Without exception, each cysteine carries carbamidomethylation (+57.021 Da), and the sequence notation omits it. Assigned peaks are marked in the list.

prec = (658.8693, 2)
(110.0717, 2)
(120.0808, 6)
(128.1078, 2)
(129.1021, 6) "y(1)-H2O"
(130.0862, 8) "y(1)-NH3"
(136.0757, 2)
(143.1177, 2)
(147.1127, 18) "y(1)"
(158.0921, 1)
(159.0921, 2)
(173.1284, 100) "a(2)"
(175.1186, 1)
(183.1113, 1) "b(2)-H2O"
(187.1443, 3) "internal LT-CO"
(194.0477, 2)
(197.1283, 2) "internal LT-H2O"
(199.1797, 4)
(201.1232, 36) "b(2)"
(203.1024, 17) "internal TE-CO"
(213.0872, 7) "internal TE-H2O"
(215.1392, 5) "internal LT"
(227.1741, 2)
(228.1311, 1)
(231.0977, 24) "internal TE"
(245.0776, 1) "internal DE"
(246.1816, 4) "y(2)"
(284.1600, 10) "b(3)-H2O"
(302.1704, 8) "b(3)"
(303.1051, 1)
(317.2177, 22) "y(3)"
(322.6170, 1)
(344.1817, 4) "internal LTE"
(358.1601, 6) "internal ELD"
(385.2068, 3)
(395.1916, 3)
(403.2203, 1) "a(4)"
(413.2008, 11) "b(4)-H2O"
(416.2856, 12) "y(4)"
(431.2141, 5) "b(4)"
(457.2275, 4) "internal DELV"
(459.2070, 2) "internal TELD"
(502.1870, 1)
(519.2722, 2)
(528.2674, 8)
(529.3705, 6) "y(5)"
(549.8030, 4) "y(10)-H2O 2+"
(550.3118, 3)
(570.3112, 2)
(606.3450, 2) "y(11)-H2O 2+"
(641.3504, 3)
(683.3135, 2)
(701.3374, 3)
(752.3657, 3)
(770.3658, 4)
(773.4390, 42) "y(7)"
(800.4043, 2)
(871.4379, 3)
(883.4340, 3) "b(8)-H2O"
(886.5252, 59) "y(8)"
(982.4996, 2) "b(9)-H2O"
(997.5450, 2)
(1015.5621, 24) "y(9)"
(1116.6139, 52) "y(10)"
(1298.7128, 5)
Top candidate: SLTELDELVAVK
Reliability: secure
Modified residues: none; Calculated monoisotopic mass: 1315.7235 Da; Precursor mass error: +0.4 ppm; Share of listed intensity explained: 87%; Protein's organism: Flavobacterium johnsoniae; Order taken from the database: S1-L2, D6-E7

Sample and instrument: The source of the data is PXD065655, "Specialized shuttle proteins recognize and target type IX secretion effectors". The biological source of the sample is Flavobacterium johnsoniae. Experimental condition: strain: CJ1827 (streptomycin-resistant derivative of ATCC 17061); material: cell lysate; medium: Casitone Yeast Extract (CYE); extract: anti-GFP co-immunoprecipitation after DSSO cross-linking. Proteins were digested with trypsin. Acquisition instrument: Q Exactive Plus. The software merged each recognised isotope cluster into one peak at charge 1.